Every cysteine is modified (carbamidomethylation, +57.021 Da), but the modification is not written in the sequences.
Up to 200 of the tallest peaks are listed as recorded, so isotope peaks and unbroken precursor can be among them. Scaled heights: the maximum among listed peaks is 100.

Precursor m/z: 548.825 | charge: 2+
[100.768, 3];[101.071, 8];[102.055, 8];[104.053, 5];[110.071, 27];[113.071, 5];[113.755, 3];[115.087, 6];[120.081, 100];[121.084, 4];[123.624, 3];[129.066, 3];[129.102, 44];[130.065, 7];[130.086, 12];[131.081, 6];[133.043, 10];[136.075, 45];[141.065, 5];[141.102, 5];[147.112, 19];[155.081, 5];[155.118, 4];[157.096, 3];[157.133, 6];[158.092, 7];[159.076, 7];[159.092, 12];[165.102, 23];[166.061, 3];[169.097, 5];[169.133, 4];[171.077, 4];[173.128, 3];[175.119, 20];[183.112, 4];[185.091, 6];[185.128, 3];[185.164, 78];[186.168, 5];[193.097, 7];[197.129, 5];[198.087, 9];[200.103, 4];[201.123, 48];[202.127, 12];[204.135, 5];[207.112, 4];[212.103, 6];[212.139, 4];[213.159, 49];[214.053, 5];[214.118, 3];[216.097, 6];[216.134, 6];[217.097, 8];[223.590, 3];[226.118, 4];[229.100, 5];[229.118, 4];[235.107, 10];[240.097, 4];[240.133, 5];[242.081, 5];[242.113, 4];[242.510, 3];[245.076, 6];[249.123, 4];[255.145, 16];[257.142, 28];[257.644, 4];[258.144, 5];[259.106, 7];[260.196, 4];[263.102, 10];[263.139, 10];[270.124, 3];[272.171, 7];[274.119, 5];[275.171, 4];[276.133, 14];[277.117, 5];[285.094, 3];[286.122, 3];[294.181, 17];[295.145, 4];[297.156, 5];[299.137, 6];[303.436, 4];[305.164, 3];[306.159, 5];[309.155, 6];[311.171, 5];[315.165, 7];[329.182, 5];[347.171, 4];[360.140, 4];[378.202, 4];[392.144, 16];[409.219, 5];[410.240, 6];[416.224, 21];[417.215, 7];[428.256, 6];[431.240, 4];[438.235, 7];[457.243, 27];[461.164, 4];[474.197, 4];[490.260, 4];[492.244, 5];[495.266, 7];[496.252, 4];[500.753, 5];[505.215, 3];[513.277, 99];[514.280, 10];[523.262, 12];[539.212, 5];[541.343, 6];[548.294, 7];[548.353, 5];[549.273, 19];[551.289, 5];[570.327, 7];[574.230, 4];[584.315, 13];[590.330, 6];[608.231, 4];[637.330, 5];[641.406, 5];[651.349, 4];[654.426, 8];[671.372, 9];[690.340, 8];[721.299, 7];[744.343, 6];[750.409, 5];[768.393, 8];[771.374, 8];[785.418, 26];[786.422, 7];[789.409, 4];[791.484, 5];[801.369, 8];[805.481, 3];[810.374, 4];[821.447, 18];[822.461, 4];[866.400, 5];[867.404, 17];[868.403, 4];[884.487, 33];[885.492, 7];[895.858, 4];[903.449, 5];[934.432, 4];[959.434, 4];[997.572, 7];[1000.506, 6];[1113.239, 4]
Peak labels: 147.112 -> y_1, 294.181 -> y_2, 457.243 -> y_3, 570.327 -> y_4, 671.372 -> y_5, 785.418 -> y_6, 884.487 -> y_7, 997.572 -> y_8, 213.159 -> b_2, 129.102 -> y_1-H2O, 130.086 -> y_1-NH3, 768.393 -> y_6-NH3, 185.164 -> a_2, 297.156 -> int VNT-H2O, 311.171 -> int NTI-H2O, 315.165 -> int VNT, 329.182 -> int NTI, 378.202 -> int TIY, 492.244 -> int NTIY, 120.081 -> F immonium, 136.075 -> Y immonium, 121.084 -> F immonium 13C, 186.168 -> a_2 13C, 786.422 -> y_6 13C, 885.492 -> y_7 13C
Hits:
#1 VLVNTIYFK | 99%
PTMs: none
Molecular formula: C54H85N11O13
Calculated monoisotopic mass: 1095.6328 Da
Explained intensity: 34%
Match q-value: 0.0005
Neutral mass: 1095.635 Da
Peptide ends: one end was not made by the enzyme
Order not shown by the fragments: none

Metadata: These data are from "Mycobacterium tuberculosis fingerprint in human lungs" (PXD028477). The study covers Homo sapiens and Mycobacterium tuberculosis H37Rv. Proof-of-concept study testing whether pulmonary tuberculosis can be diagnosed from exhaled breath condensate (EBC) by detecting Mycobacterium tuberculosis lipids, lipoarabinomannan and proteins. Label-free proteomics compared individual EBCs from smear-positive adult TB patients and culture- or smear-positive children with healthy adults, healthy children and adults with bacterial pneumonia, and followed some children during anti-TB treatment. Sample conditions: material: exhaled breath condensate; extract: total protein, trypsin digest. The protease here was trypsin. Instrument: Q Exactive HF-X.